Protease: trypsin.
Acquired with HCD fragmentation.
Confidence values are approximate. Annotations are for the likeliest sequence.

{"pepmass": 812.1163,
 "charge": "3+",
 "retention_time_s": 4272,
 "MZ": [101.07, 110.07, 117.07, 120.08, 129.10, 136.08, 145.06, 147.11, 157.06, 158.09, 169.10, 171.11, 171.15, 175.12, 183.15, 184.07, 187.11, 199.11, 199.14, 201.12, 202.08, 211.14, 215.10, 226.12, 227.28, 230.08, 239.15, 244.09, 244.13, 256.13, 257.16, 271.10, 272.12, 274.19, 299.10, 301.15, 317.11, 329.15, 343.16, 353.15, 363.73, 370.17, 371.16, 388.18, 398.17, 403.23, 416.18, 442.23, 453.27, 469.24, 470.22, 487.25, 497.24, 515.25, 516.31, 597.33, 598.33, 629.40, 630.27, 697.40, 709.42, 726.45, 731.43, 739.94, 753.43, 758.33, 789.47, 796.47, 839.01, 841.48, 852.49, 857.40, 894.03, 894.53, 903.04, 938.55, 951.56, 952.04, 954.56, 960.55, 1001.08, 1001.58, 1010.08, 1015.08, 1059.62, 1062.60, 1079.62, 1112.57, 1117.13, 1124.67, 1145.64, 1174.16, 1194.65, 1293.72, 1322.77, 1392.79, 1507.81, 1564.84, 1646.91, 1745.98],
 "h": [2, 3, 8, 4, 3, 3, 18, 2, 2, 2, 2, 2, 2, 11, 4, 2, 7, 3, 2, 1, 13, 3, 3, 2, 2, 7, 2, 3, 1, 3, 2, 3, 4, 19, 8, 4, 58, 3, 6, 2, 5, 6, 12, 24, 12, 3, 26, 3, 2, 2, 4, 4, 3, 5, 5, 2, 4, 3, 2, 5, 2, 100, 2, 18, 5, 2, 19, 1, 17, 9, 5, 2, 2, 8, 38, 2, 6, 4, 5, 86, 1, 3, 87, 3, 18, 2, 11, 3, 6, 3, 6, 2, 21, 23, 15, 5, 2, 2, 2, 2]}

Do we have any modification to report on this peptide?
Negative.

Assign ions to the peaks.
101.07 (imm(Q)), 117.07 (a2), 145.06 (b2), 158.09 (y1-NH3), 171.11 (int. GL), 171.15 (int. VV-CO), 175.12 (y1), 183.15 (int. PI-CO), 184.07 (b3-H2O), 187.11 (int. DV-CO), 199.11 (int. PT), 199.14 (int. VV), 202.08 (b3), 211.14 (int. PI), 215.10 (int. DV), 230.08 (int. GGD), 244.09 (int. DQ), 256.13 (int. PTG), 257.16 (y2-NH3), 272.12 (int. GDV), 274.19 (y2), 299.10 (b4-H2O), 317.11 (b4), 329.15 (int. GGDV), 343.16 (int. VDQ), 363.73 (y6^2), 388.18 (a5), 398.17 (b5-H2O), 403.23 (y3), 416.18 (b5), 442.23 (int. VVDQ), 453.27 (int. PIIE), 487.25 (a6), 497.24 (b6-H2O), 515.25 (b6), 516.31 (y4), 597.33 (int. PTGLLD), 629.40 (y5), 630.27 (b7), 709.42 (y6-NH3), 726.45 (y6), 731.43 (y13-NH3^2), 739.94 (y13^2), 758.33 (b8), 789.47 (y14^2), 839.01 (y15^2), 841.48 (y7), 857.40 (b9), 894.03 (y16-H2O^2), 894.53 (y16-NH3^2), 903.04 (y16^2), 952.04 (y17-NH3^2), 954.56 (y8), 960.55 (y17^2), 1001.08 (y18-H2O^2), 1001.58 (y18-NH3^2), 1010.08 (y18^2), 1059.62 (y19^2), 1112.57 (b11), 1117.13 (y20^2), 1124.67 (y10), 1145.64 (y21^2), 1174.16 (y22^2), 1322.77 (y12)

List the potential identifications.
- SGGDVVDQVVRPTGLLDPIIEVR | 0.99

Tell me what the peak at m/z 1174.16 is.
m/z 1174.16 is due to y22^2, that is, the last 22 residues (GGDVVDQVVRPTGLLDPIIEVR), charge 2+.

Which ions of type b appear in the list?
b2, b3, b4, b5, b6, b7, b8, b9 and b11.

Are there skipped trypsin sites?
Missed sites: 0.

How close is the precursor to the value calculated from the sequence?
Calculation gives m/z 812.1149, hence an error of +1.8 ppm.